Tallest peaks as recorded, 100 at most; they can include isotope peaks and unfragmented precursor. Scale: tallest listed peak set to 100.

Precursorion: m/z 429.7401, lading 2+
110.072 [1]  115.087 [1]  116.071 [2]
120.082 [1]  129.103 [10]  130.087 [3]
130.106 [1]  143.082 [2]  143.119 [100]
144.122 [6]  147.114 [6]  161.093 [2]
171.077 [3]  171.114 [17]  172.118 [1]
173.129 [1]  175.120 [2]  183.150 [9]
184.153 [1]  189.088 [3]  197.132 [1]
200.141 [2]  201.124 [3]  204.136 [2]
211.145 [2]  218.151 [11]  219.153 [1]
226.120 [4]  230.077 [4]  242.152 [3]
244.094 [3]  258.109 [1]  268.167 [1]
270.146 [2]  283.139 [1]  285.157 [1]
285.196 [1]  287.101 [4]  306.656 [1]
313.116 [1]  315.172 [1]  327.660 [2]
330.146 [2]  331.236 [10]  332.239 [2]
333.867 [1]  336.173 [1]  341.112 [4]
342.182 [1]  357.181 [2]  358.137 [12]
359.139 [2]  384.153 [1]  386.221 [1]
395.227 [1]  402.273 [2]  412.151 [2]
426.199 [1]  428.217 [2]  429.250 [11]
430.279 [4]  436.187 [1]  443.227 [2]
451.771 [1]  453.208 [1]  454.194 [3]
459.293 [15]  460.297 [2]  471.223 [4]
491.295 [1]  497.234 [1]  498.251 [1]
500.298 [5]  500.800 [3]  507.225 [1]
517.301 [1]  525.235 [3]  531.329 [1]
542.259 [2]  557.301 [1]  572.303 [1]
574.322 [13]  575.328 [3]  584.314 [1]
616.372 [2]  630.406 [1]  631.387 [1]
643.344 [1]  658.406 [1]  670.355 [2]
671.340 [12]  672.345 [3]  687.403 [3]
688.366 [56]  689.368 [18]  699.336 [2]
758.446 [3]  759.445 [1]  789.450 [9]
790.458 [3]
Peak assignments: y1 = 147.114; y2 = 218.151; y3 = 331.236; y4 = 402.273; y5 = 459.293; y6 = 574.322; y7 = 688.366; b2 = 171.114; b3 = 285.157; y1-H2O = 129.103; y1-NH3 = 130.087; y2-H2O = 200.141; y2-NH3 = 201.124; y6-NH3 = 557.301; y7-H2O = 670.355; y7-NH3 = 671.340; y7-NH3(2+) = 336.173; a2 = 143.119; internal ND = 230.077; internal GAL = 242.152; internal DGA = 244.094; internal NDG = 287.101; internal DGAL = 357.181; internal NDGA = 358.137; y1-H2O M+1 = 130.106; a2 M+1 = 144.122; b2 M+1 = 172.118; y2 M+1 = 219.153; y3 M+1 = 332.239; internal NDGA M+1 = 359.139; y5 M+1 = 460.297; y6 M+1 = 575.328; y7-NH3 M+1 = 672.345; y7 M+1 = 689.368
Top candidate: GINDGALAK (near certain, 99%)
PTMs: none; Share of listed intensity explained: 70%; Bonds covered: 7 of 8; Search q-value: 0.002; Source protein: Nicotinate-nucleotide--dimethylbenzimidazole phosphoribosyltransferase (cobT, A0A8S0XBY8); Protein positions: 215-223; Protein's organism: Acididesulfobacillus acetoxydans; Precursor neutral mass: 857.466 Da; Termini: one end was not made by the enzyme; Order not shown by the fragments: G1-I2

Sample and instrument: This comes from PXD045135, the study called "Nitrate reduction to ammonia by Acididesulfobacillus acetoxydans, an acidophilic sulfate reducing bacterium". Organism of origin: Acididesulfobacillus acetoxydans. The sample: strain: DSM 29876; material: cells; medium: anoxic basal medium with glycerol and yeast extract; time: mid-exponential phase; treatment: nitrate as electron acceptor (20 mM nitrate). The proteins were cleaved with trypsin. MS instrument: Orbitrap Exploris 480 | fragmentation: HCD.